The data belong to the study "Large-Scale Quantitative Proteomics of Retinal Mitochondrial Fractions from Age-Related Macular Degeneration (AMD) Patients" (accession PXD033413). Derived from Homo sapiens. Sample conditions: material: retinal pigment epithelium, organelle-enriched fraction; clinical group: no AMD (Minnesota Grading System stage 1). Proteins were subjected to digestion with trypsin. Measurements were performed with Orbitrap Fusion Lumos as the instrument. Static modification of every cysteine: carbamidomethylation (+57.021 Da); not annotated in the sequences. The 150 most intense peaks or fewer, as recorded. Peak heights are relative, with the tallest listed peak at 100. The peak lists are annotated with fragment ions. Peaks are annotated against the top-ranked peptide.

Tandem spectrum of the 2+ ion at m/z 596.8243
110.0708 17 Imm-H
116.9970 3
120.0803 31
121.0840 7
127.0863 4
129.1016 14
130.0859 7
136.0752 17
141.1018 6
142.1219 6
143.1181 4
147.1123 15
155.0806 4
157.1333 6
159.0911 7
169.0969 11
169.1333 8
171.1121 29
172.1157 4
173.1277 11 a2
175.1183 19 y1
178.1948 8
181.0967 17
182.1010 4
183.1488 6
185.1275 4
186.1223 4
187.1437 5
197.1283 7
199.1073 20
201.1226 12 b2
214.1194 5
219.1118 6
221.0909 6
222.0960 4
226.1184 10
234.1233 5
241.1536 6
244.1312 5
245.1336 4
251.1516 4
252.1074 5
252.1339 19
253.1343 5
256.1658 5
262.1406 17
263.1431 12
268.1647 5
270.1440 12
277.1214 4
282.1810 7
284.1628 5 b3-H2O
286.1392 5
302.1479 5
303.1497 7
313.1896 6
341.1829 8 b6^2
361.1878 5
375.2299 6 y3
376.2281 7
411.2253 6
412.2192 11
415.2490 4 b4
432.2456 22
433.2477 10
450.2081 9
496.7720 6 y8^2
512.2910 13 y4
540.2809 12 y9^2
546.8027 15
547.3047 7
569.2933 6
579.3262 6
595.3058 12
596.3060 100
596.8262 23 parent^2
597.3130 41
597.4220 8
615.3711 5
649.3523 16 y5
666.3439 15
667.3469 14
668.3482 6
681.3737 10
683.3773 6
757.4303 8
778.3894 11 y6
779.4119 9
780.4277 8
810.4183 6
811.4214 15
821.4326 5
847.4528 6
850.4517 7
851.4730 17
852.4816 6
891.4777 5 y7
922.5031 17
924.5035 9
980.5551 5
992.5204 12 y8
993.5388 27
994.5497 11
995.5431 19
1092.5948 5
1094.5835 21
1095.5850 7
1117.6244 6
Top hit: LSTLEHHLSR
ID confidence: very high, 99%
PTMs: none
Elemental formula: C51H85N17O16
Monoisotopic mass: 1191.6360 Da
Mass error: -1.7 ppm
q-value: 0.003
Protein match: BOS complex subunit NCLN (NCLN, Q969V3)
Location: 476-485
Specificity: one end was not made by the enzyme
Residues the ladder does not order: L8-S9